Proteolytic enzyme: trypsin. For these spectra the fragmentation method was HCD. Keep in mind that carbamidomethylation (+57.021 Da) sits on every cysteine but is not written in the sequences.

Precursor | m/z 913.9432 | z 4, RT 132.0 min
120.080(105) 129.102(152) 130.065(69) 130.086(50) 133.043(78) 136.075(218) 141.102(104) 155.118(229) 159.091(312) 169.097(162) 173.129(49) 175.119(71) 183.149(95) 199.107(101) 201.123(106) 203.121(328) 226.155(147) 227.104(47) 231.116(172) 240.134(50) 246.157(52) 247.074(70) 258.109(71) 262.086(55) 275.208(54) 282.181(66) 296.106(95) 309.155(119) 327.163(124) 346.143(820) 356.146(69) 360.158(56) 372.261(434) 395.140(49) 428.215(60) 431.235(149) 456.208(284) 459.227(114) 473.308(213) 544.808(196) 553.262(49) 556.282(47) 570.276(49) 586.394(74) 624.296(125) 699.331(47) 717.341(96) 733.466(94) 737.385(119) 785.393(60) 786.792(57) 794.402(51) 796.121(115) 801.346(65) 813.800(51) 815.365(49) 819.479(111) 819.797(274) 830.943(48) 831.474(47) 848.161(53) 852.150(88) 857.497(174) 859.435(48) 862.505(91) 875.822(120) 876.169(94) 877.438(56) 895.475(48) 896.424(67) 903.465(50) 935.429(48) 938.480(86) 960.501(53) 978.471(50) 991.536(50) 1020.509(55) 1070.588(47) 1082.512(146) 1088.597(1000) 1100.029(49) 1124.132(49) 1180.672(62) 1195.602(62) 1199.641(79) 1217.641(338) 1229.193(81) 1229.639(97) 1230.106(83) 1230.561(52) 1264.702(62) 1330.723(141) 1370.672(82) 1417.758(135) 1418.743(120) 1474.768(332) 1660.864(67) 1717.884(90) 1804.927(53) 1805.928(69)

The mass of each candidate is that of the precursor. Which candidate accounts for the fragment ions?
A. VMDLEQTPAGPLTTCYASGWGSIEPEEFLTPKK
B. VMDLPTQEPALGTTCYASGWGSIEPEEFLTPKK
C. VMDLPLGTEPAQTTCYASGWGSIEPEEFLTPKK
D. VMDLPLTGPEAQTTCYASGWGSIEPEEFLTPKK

Chosen: B (VMDLPTQEPALGTTCYASGWGSIEPEEFLTPKK). For the b and y ions, the match counts are 23 for A, 27 for B, 24 for C and 24 for D.

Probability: 99%
Matched peaks: imm. F = 120.080, y1-H2O = 129.102, y1-NH3 = 130.086, imm. C(cam) = 133.043, imm. Y = 136.075, PA-CO internal = 141.102, imm. W = 159.091, PA internal = 169.097, SI-CO internal = 173.129, PT internal = 199.107, SI internal = 201.123, a2 = 203.121, PK internal = 226.155, EP internal = 227.104, b2 = 231.116, MD internal = 247.074, QE internal = 258.109, TC internal = 262.086, y2 = 275.208, PAL internal = 282.181, b3 = 346.143, EPE internal = 356.146, MDL internal = 360.158, y3 = 372.261, CYA internal = 395.140, a4 = 431.235, PTQE internal = 456.208, b4 = 459.227, y4 = 473.308, y9²⁺ = 544.808, PTQEP internal = 553.262, b5 = 556.282, y5 = 586.394, PTQEPA internal = 624.296, PEEFLT internal = 717.341, y6 = 733.466, b7 = 785.393, y14²⁺ = 830.943, y15²⁺ = 859.435, y7 = 862.505, b8-H2O = 896.424, y17²⁺ = 938.480, y8 = 991.536, y9-H2O = 1070.588, b10 = 1082.512, y9 = 1088.597, y19²⁺ = 1100.029, b11 = 1195.602, y10-H2O = 1199.641, y10 = 1217.641, y11 = 1330.723, y12 = 1417.758, y13 = 1474.768, y14 = 1660.864, y15 = 1717.884, y16 = 1804.927, y16 M+1 = 1805.928